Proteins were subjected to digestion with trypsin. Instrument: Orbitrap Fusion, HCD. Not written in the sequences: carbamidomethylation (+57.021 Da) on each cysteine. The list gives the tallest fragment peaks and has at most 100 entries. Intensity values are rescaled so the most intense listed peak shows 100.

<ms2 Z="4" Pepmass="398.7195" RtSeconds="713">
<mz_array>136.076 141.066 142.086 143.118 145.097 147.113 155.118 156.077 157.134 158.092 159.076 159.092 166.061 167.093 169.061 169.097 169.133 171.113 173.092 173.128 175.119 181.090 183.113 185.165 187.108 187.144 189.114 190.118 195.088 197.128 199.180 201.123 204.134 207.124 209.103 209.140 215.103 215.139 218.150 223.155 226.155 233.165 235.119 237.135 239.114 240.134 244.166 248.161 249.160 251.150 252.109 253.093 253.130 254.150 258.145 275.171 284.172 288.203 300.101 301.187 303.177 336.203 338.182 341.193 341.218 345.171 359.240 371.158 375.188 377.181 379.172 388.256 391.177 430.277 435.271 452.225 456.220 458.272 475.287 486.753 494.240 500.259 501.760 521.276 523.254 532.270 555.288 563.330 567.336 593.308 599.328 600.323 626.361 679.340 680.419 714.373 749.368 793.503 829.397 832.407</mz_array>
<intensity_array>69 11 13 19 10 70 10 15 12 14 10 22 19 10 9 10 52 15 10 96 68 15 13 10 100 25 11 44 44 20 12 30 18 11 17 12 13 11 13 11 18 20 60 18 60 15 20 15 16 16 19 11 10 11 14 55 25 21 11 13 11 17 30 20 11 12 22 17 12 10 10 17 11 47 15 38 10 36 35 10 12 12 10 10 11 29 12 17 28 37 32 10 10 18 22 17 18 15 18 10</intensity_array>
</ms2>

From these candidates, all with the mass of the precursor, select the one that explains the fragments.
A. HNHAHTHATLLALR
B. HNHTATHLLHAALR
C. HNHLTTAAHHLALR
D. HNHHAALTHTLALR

B, peptide HNHTATHLLHAALR.

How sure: 99%
Annotation:
ion	m/z
y1-NH3+	158.09
y1+	175.12
b3++	195.09
b2+	252.11
y5++	284.17
y2+	288.20
y3+	359.24
b3-H2O+	371.16
b7-H2O++	391.18
y4+	430.28
y5+	567.34
y6+	680.42
y7+	793.50